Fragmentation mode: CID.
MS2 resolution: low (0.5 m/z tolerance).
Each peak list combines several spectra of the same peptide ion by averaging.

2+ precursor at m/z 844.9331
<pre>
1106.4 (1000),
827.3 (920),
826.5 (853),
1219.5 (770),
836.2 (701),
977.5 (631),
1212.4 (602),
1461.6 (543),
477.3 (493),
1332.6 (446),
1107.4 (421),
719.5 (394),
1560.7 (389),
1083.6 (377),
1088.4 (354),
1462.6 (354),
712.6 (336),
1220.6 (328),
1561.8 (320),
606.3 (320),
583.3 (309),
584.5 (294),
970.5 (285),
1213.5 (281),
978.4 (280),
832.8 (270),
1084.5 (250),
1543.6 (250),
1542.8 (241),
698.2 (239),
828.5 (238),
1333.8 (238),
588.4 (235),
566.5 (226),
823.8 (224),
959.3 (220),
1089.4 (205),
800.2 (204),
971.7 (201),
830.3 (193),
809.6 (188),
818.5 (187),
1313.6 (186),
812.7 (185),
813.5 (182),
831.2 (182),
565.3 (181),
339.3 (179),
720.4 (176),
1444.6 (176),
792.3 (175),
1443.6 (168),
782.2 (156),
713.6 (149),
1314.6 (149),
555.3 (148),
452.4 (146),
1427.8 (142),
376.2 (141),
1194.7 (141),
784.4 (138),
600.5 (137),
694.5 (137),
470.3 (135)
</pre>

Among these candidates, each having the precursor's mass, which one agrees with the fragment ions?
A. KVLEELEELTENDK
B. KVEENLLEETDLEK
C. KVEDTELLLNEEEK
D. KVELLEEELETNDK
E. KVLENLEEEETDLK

D. b and y ions with a match: 14 for A, 9 for B, 4 for C, 19 for D and 10 for E.

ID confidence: 0.99
Fragment assignments: 339.3 b3-H2O, 376.2 y3, 452.4 b4-H2O, 470.3 b4, 477.3 y4, 555.3 a5, 565.3 b5-H2O, 566.5 b5-NH3, 583.3 b5, 606.3 y5, 694.5 b6-H2O, 712.6 b6, 713.6 b6 M+1, 719.5 y6, 720.4 y6 M+1, 830.3 y7-H2O, 836.2 p-H2O²⁺, 970.5 b8, 977.5 y8, 978.4 y8 M+1, 1083.6 b9, 1084.5 b9 M+1, 1106.4 y9, 1107.4 y9 M+1, 1194.7 b10-H2O, 1212.4 b10, 1213.5 b10 M+1, 1219.5 y10, 1220.6 y10 M+1, 1313.6 b11, 1314.6 b11 M+1, 1332.6 y11, 1427.8 b12, 1443.6 y12-H2O, 1444.6 y12-NH3, 1461.6 y12, 1462.6 y12 M+1, 1542.8 b13, 1560.7 y13, 1561.8 y13 M+1